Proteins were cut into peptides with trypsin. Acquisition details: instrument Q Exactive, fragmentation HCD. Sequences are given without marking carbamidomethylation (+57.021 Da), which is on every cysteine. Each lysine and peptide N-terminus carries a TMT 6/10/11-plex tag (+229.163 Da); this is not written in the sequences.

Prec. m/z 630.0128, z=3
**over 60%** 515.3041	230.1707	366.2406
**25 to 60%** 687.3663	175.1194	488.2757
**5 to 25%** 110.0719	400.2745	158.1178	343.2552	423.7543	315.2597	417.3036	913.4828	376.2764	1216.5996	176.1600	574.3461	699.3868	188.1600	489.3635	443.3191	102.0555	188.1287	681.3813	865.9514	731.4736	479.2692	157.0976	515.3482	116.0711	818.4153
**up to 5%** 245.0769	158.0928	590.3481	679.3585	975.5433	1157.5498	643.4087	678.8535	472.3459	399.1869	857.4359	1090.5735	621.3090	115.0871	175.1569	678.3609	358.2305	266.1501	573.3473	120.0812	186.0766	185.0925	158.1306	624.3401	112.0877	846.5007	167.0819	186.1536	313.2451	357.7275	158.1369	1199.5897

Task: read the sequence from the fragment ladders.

Converting the precursor at m/z 630.0128 (3+) to neutral mass gives 1887.017 Da.

y series read C-terminus first; origin at water plus a proton (19.018):
y1 175.1194: +156.1016 = R
y(n) 731.4736: +556.3542 = unidentified residues
y(n) 846.5007: +115.0271 = D
y(n) 975.5433: +129.0426 = E
y(n) 1090.5735: +115.0302 = D
Intact peptide (MH+) less the final y ion: 797.45 = unidentified residues

b series (read from the N-terminus; start 1.007, a proton):
b1 343.2552: +342.2479 = L/I with the terminal +229.16
b2 400.2745: +57.0193 = G
b3 515.3041: +115.0296 = D
b5 699.3868: +184.0827 = perhaps P + S (order unknown)
b7 913.4828: +214.0960 = perhaps D + V (order unknown)
b9 1157.5498: +244.0670 = perhaps D + E (order unknown)

b 699.3868 plus y 1090.5735 differs from the neutral mass plus two protons by 99.07 = V

Putting the steps together: LGD(184.0827 Da)VDED(556.3542 Da)R. This is not a full sequence. L = Leu or Ile.

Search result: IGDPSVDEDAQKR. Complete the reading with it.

184.0827: PS, 184.085 by calculation
556.3542: AQK(+229.16), 556.354 by calculation
Peptide mass: 1887.010 Da (calculated).

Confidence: 99%
Peaks accounted for:
  102.06 immonium E
  112.09 immonium R-NH3
  157.10 int. PS-CO
  158.09 y1-NH3
  167.08 int. PS-H2O
  175.12 y1
  185.09 int. PS
  230.17 tag ion
  245.08 int. DE
  315.26 a1
  343.26 b1
  357.73 y4-NH3++
  366.24 y4++
  399.19 int. DPSV
  400.27 b2
  423.75 y5++
  479.27 y6-H2O++
  488.28 y6++
  515.30 b3
  515.35 y2-NH3
  624.34 parent-NH3+++
  643.41 y3-NH3
  678.36 y10-H2O++
  678.85 y10-NH3++
  679.36 y10-NH3++ 13C
  681.38 b5-H2O
  687.37 y10++
  699.39 b5
  731.47 y4
  846.50 y5
  913.48 b7
  975.54 y6
  1090.57 y7
  1157.55 b9